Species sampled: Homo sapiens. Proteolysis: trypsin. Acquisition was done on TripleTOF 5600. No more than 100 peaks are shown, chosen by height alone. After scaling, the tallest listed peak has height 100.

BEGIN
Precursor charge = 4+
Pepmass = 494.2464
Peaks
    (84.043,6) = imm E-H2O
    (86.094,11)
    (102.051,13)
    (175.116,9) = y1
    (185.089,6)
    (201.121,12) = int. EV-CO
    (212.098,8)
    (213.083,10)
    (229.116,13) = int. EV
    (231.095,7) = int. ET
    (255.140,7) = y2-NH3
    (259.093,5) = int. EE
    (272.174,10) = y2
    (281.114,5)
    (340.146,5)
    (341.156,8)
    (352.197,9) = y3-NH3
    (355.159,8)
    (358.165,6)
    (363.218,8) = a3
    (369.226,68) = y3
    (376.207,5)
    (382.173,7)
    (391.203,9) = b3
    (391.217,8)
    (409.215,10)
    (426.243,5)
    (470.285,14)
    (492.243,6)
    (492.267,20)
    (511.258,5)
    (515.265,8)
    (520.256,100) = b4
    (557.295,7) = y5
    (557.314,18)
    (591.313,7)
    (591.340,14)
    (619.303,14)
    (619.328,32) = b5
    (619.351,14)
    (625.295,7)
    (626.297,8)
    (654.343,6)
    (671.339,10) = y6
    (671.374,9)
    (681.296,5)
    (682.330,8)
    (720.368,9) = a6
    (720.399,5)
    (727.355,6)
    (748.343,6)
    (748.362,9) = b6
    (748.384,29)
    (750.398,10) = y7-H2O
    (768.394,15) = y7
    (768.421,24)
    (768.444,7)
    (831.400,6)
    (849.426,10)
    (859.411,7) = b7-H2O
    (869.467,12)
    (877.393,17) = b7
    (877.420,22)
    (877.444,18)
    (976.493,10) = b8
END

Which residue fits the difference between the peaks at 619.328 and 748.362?
The gap is 129.034, which matches glutamate (E), residue mass 129.043.

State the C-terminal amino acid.
Arginine (R)

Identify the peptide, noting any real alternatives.
RSFEVEEVETPNSTPPR - 99%

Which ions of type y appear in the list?
y1, y2, y3, y5, y6 and y7.

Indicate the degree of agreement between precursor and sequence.
Since the calculated m/z is 494.2445, the error works out to +3.8 ppm.

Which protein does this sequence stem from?
Septin-9 (SEPTIN9, Q9UHD8), residues 29 to 45.

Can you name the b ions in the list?
b3, b4, b5, b6, b7 and b8.